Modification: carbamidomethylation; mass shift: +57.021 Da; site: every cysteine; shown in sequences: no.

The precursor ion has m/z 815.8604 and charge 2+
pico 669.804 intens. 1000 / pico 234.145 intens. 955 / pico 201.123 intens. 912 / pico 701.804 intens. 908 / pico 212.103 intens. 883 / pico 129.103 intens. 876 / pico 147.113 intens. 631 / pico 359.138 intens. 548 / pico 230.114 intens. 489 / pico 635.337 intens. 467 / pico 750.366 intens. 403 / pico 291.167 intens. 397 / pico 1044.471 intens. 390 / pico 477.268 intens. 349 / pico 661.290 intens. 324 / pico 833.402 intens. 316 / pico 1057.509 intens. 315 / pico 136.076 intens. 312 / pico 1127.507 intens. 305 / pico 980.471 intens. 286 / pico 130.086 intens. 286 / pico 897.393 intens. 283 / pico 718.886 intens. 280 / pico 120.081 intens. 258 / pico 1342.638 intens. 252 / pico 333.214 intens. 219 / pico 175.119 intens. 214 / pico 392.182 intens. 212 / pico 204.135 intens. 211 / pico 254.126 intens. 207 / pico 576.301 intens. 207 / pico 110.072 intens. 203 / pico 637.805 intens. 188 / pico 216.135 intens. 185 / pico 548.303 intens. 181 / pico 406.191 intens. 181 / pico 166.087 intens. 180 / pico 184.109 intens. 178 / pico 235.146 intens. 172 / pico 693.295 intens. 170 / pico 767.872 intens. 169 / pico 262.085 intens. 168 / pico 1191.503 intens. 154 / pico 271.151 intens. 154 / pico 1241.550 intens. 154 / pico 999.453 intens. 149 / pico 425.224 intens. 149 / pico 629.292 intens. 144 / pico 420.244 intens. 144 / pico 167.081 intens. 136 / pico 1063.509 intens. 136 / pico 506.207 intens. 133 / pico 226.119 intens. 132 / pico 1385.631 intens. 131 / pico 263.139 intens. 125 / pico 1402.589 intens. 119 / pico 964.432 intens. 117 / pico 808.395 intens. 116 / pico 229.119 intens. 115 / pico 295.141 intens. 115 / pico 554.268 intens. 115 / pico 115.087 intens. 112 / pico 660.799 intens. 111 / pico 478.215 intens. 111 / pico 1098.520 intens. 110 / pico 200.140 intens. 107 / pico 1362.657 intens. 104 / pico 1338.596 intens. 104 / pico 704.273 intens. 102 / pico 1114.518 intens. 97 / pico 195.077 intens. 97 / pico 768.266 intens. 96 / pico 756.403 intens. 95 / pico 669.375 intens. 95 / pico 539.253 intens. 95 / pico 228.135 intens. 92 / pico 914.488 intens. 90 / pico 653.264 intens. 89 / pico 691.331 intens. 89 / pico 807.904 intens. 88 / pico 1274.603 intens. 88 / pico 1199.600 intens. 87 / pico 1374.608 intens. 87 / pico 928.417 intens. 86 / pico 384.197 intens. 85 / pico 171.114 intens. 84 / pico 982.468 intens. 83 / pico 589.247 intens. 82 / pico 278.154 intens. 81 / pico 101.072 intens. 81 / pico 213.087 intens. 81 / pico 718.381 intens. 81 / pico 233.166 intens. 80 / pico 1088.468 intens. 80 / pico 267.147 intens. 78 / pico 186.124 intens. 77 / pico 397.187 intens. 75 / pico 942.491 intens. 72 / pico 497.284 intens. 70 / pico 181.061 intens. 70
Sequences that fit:
1. DIPNM[+15.9949]FM[+15.9949]DSAGSVSK (confident)
Modifications: oxidation on M5 and oxidation on M7; Chemical formula: C67H107N17O26S2; Error: +2.9 ppm; Matched intensity: 50%; Backbone bonds with an ion: 12 of 14; Order taken from the database: D1-I2, P3-N4
Peaks accounted for: {"120.081": "immonium F", "129.103": "y1-18", "130.086": "y1-17", "147.113": "y1", "201.123": "a2", "216.135": "y2-18", "229.119": "b2", "234.145": "y2", "333.214": "y3", "359.138": "internal PNM[+15.9949]", "420.244": "y4", "477.268": "y5", "506.207": "internal PNM[+15.9949]F", "548.303": "y6", "635.337": "y7", "669.804": "y13-64(2+)", "693.295": "y13-17(2+)", "701.804": "y13(2+)", "750.366": "y8", "768.266": "internal PNM[+15.9949]FM[+15.9949]D", "833.402": "y9-64", "897.393": "y9", "980.471": "y10-64", "1044.471": "y10", "1127.507": "y11-64", "1191.503": "y11", "1241.550": "y12-64", "1338.596": "y13-64", "1402.589": "y13"}

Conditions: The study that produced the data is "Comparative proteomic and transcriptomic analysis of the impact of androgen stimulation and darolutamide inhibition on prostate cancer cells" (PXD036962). This sample is of Homo sapiens origin. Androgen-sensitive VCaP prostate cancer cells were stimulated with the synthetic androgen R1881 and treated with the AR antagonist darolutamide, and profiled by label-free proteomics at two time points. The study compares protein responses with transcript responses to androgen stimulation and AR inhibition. The sample was digested using trypsin. Note that the data were acquired on Q Exactive Plus with HCD fragmentation.